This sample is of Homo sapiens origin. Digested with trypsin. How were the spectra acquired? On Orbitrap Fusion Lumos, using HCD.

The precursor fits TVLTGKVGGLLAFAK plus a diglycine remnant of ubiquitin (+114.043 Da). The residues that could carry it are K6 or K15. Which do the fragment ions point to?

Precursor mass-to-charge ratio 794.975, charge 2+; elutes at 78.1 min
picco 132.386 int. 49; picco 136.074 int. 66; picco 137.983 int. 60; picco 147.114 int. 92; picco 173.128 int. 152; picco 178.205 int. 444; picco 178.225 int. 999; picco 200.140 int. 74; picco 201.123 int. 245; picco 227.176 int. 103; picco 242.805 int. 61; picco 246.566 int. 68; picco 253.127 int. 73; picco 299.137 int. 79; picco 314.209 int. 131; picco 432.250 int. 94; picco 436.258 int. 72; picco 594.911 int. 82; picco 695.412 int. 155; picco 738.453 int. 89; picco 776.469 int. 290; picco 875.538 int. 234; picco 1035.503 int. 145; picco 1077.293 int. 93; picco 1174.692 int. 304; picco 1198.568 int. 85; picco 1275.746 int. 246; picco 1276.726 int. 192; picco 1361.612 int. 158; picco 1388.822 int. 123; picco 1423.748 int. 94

The site turns out to be K6: TVLTGK[GG]VGGLLAFAK. Looking at y1 at 147.114, y4 at 436.258 and y9 at 875.538, the match is with K6, not with K15.

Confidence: almost certain, 99%
Assignments:
y1	147.114
a2	173.128
y2-H2O	200.140
b2	201.123
b3	314.209
y4	436.258
y8	776.469
y9	875.538
y11	1174.692
y12	1275.746
y13	1388.822